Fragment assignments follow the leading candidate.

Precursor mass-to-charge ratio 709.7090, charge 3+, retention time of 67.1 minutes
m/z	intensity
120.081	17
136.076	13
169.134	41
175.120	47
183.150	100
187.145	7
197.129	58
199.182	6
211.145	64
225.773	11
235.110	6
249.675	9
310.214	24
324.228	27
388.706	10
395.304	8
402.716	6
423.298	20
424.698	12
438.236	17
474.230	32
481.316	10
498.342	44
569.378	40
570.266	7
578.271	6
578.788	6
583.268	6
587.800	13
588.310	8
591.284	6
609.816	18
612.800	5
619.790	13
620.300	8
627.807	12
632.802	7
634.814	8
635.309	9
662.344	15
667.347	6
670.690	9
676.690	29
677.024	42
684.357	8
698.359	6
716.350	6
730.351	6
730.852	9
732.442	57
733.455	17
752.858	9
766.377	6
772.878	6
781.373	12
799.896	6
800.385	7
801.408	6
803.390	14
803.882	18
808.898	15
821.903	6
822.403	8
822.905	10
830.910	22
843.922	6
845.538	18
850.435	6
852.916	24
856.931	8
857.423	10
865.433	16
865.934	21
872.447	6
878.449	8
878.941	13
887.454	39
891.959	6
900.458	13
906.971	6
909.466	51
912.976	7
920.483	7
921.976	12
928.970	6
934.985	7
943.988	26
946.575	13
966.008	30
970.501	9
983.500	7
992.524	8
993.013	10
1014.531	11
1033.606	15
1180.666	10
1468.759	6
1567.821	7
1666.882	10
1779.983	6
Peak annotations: 175.120 (y(1)), 498.342 (y(4)), 249.675 (y(4) 2+), 569.378 (y(5)), 732.442 (y(6)), 946.575 (y(8)), 1033.606 (y(9)), 1180.666 (y(10)), 752.858 (y(13) 2+), 803.390 (y(14) 2+), 852.916 (y(15) 2+), 909.466 (y(16) 2+), 966.008 (y(17) 2+), 1014.531 (y(18) 2+), 676.690 (y(18) 3+), 197.129 (b(2)), 310.214 (b(3)), 423.298 (b(4)), 481.316 (y(4)-NH3), 843.922 (y(15)-H2O 2+), 900.458 (y(16)-H2O 2+), 169.134 (a(2)), 395.304 (a(4)), 324.228 (int PII), 120.081 (immonium F), 136.076 (immonium Y), 677.024 (y(18) 3+ isotope)
Proposed peptides: {"VPIIVTGNDFSTLYAPLIR and a potassium ion in place of a proton (+37.956 Da), position not fixed by the fragments": 0.90}
Measured neutral mass: 2126.105 Da

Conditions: The biological source of the sample is Triticum aestivum. Sample conditions: material: protoplasts; genotype: transient expression of TaSGT1-GFP; treatment: bait TaSGT1-GFP; time: 16 h after transfection; extract: immunoprecipitation eluate. Digested with trypsin. For these spectra the fragmentation method was HCD.